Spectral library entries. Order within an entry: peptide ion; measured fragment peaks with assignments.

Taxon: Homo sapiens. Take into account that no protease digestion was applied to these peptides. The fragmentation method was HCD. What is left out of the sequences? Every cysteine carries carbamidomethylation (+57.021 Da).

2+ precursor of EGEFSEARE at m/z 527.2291
120.0811 <56> [immonium F]
129.0186 <3>
130.0502 <12> [y1-H2O]
136.0621 <4>
141.0662 <3>
148.0607 <6> [y1]
159.0766 <3> [a2]
169.0612 <18> [b2-H2O]
187.0716 <14> [b2]
207.1132 <4> [int. FS-CO]
217.0962 <5> [int. FS-H2O]
231.1134 <7>
235.1079 <5> [int. FS]
270.1088 <12>
271.1083 <3>
277.1183 <5> [int. EF]
288.1193 <3> [a3]
289.0789 <4>
296.1407 <4> [y5++]
298.1036 <30> [b3-H2O]
304.1620 <14> [y2]
316.1145 <18> [b3]
333.0406 <2>
335.1123 <7>
346.1411 <3>
353.0682 <6>
357.1882 <3> [y3-H2O]
360.6689 <5> [y6-H2O++]
369.6748 <18> [y6++]
375.1993 <40> [y3]
399.1671 <15>
407.1801 <2>
416.1854 <3>
417.1775 <10>
419.2099 <2>
427.1620 <3>
435.1884 <10> [a4]
440.1793 <3>
444.2204 <3> [int. SEAR]
445.1728 <12> [b4-H2O]
447.2484 <5>
463.1838 <6> [b4]
469.1759 <3>
473.1444 <3>
478.2299 <7>
481.1193 <3>
483.1823 <3>
486.2314 <5> [y4-H2O]
491.2037 <7>
496.1839 <3>
500.2129 <5>
504.2425 <49> [y4]
509.2183 <40>
510.1877 <3>
514.1944 <10>
518.2225 <7> [precursor-H2O++]
518.6954 <4>
532.2034 <9> [b5-H2O]
573.2635 <9> [y5-H2O]
591.2747 <100> [y5]
643.2366 <3>
738.3433 <50> [y6]
867.3853 <9> [y7]
924.4091 <5> [y8]
Chance of being right: 99%

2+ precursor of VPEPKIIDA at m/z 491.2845
123.1169 <6>
132.1017 <3>
133.0860 <3>
136.0630 <7>
169.1336 <7> [a2]
183.0288 <8>
187.0715 <3> [y2-H2O]
187.1078 <3>
197.1285 <8> [b2]
199.1078 <4>
201.1236 <4>
202.1075 <14>
203.0849 <4>
205.0820 <11> [y2]
216.1231 <10>
227.1029 <14>
229.1185 <26>
229.1548 <100>
235.1440 <5>
246.1339 <3>
263.1427 <33>
282.1089 <2>
283.1539 <3>
284.1860 <5>
300.0878 <6>
315.1376 <3>
318.0756 <4>
318.1555 <4>
320.1246 <6>
326.1713 <6> [b3]
331.1417 <3>
332.1443 <3>
360.1592 <7>
375.2492 <3>
384.7364 <16>
389.2511 <4> [b7++]
391.7436 <18>
392.1838 <3>
394.0077 <2>
397.2256 <5>
399.1522 <4>
400.1377 <5>
411.1337 <2>
427.6808 <7>
428.1380 <4>
432.7458 <5> [y8-H2O++]
441.7504 <71> [y8++]
445.1803 <4>
446.1342 <7>
446.7603 <2> [b8++]
447.2602 <7>
455.1519 <3>
456.1280 <5>
456.2706 <3>
473.1784 <18>
474.1758 <40>
475.1490 <3>
482.6893 <5>
656.3980 <17> [y6]
685.3898 <10>
699.4062 <9>
777.4868 <5> [b7]
785.4424 <8> [y7]
882.4936 <7> [y8]
Chance of being right: 98%